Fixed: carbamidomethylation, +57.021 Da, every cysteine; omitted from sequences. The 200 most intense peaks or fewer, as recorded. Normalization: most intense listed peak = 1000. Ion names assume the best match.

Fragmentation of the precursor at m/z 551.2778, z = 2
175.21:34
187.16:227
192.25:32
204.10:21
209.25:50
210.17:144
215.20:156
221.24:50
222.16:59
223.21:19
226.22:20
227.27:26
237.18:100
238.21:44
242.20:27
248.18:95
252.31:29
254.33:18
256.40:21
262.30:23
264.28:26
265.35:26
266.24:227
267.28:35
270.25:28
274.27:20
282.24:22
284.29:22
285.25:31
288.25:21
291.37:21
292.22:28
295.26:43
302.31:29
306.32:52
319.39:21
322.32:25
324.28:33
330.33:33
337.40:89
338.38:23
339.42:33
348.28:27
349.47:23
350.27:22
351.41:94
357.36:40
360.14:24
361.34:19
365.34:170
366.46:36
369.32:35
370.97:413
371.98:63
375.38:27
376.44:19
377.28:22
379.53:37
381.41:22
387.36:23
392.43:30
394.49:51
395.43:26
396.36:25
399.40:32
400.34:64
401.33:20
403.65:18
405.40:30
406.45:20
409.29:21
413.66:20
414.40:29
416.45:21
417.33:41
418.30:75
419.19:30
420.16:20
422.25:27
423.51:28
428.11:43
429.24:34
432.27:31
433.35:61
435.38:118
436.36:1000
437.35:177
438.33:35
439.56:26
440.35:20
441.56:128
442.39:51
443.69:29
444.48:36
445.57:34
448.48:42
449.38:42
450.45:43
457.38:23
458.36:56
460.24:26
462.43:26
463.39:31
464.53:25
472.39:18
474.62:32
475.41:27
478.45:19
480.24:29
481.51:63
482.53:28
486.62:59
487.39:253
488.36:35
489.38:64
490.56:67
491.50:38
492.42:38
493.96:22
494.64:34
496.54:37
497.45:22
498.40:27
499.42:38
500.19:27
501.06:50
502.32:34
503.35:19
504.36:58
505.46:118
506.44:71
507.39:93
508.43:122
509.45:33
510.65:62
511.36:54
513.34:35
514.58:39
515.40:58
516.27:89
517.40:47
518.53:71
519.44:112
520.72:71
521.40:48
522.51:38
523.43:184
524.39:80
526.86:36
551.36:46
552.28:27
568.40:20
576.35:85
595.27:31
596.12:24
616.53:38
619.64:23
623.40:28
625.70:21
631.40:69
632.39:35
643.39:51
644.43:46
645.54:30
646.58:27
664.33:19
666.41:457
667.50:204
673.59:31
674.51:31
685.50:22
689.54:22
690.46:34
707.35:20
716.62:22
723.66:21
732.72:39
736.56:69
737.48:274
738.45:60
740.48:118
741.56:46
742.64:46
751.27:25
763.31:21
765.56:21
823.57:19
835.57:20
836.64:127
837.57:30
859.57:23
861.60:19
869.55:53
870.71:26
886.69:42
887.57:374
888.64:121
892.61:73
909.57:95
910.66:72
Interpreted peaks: y2+ = 210.17; y4+ = 436.36; y6+ = 737.48; y7+ = 836.64; y8++ = 487.39; b3+ = 266.24; b4+ = 365.34; b6+ = 666.41; b3-H2O+ = 248.18; b4+ 13C = 366.46; y4+ 13C = 437.35; b6+ 13C = 667.50; y6+ 13C = 738.45; y7+ 13C = 837.57
Best match: GAHVWDPEGK(+6.02), highly likely, 90%
Calculated monoisotopic mass: 1100.5346 Da
Precursor error: +5.8 ppm
Bonds covered: 5 of 9
From protein: Ornithine aminotransferase (CAR2, P07991)
Location: 35-44
Neutral mass: 1100.541 Da
Order not fixed by the main ion series: G1-A2, W5-D6, P7-E8, G9-K10

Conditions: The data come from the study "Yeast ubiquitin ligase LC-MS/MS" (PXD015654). The sample was sourced from Saccharomyces cerevisiae. Sample details: material: cells; medium: synthetic complete medium (SILAC light/heavy); time: early logarithmic phase. enzyme=trypsin. Fragmentation by CID; spectra measured on LTQ Orbitrap Velos. Fragments were measured at unit resolution, so match them within 0.5 m/z.